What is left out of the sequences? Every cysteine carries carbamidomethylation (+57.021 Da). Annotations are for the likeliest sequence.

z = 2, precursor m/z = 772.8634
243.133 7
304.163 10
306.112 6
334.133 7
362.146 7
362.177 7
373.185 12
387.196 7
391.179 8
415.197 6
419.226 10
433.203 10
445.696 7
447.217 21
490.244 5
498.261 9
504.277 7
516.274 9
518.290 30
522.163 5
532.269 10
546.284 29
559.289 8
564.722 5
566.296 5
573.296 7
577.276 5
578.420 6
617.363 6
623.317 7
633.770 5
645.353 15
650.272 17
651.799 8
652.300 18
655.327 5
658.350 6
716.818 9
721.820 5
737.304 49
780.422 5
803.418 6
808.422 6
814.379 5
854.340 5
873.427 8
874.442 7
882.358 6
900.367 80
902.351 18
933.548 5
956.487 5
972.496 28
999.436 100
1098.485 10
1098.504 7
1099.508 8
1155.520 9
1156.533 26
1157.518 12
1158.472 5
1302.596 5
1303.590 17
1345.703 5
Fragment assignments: 391.179 (y3) | 490.244 (y4) | 650.272 (y5) | 737.304 (y6) | 900.367 (y7) | 999.436 (y8) | 1098.504 (y9) | 1155.520 (y10) | 1302.596 (y11) | 651.799 (y11^2) | 243.133 (b2) | 447.217 (b4) | 546.284 (b5) | 645.353 (b6) | 808.422 (b7) | 882.358 (y7-H2O) | 419.226 (a4) | 518.290 (a5) | 617.363 (a6) | 780.422 (a7) | 304.163 (internal-FGV) | 433.203 (internal-EFGV) | 1099.508 (y9+i)
Leading candidate: IEFGVVYSCVEDK
Estimated confidence: almost certain
Mods: only the fixed ones
Formula: C69H105N15O23S
Theoretical neutral mass: 1543.7228 Da
Error: -6.9 ppm
Matched intensity: 56%
Backbone bonds with an ion: 9 of 12
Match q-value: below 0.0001
Observed mass: 1543.712 Da

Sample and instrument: Washed sperm were sonicated in lysis buffer, and protein was quantified by BCA and digested with trypsin. Peptides were separated on a 25 cm C18 column with a nanoElute UHPLC and analysed label-free on a timsTOF Pro in PASEF mode. Conditions of this sample: organism: Macaca fascicularis; material: sperm. Peptides were generated by digestion with trypsin. The data come from timsTOF Pro.